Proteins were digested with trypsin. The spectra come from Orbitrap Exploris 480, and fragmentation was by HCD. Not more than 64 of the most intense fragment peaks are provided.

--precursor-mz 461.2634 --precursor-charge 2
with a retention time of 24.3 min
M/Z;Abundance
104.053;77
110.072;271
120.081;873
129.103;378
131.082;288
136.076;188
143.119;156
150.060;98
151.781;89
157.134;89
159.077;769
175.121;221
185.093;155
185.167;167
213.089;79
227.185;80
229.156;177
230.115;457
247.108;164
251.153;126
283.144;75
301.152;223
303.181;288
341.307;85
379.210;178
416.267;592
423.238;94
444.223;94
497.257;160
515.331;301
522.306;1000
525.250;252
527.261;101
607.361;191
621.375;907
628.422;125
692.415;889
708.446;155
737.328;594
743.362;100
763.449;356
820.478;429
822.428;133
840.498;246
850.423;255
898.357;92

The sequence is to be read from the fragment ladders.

Precursor m/z 461.2634 at 2+ works out to 920.512 Da neutral mass.

The y series is read from the C-terminus and starts from water plus a proton (19.018):
y1 175.121: +156.103 = R
y ion 522.306: +347.185 = a stretch that the mass alone does not identify
y ion 621.375: +99.069 = V
y ion 692.415: +71.040 = A
y ion 763.449: +71.034 = A
y ion 820.478: +57.029 = G
From the final y ion to the full peptide (MH+): 101.04 = T

Take a proton (1.007) as the start and read the b series from the N-terminus:
b2 159.077: +158.070 = a gap (could be A + S, or G + T, in either order)
b3 230.115: +71.038 = A
b4 301.152: +71.037 = A

Reading, N- to C-terminus: TGAAV[347.185]R (unresolved stretches are given as masses).

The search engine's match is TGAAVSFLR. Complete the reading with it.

SFL weighs 347.185, for the gap of 347.185.
Peptide mass: 920.508 Da (calculated).

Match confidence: near certain, 99%
Explained peaks:
mz,ion
120.08,imm. F
131.08,a2
159.08,b2
175.12,y1
230.12,b3
283.14,b4-H2O
301.15,b4
522.31,y4
621.38,y5
692.42,y6
763.45,y7
820.48,y8